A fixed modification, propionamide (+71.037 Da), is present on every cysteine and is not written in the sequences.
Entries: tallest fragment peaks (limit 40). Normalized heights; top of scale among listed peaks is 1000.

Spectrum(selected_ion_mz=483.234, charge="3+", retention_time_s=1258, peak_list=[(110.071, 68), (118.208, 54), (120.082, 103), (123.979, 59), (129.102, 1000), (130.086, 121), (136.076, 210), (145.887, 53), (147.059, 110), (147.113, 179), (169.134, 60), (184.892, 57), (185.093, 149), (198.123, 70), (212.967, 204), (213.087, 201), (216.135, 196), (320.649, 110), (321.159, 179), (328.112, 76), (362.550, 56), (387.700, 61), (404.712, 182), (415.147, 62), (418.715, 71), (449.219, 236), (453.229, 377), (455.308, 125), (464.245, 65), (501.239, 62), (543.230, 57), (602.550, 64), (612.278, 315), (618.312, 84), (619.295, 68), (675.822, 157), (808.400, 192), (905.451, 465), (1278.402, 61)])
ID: PDDSKPPVYGACK [99%]
Modifications: only the fixed ones | Calculated monoisotopic mass: 1446.6813 Da | Backbone bonds with an ion: 10 of 12 | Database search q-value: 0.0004 | Neutral mass: 1446.680 Da
Peak assignments: 147.113 -> y1+, 321.159 -> y2+, 449.219 -> y4+, 612.278 -> y5+, 808.400 -> y7+, 404.712 -> y7++, 905.451 -> y8+, 453.229 -> y8++, 618.312 -> y11++, 675.822 -> y12++, 213.087 -> b2+, 328.112 -> b3+, 415.147 -> b4+, 320.649 -> b6++, 418.715 -> b8++, 129.102 -> y1-H2O+, 130.086 -> y1-NH3+, 185.093 -> a2+, 198.123 -> int SK-H2O, 216.135 -> int SK, 136.076 -> imm(Y)

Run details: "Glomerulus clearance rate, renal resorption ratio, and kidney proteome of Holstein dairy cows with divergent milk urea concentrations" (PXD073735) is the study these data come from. Origin (species): Bos taurus. Recorded for this sample: strain: German Holstein; material: kidney cortex and medulla; medium: total mixed ration, 15% crude protein. Protease for the digest: trypsin. MS instrument: Q Exactive HF.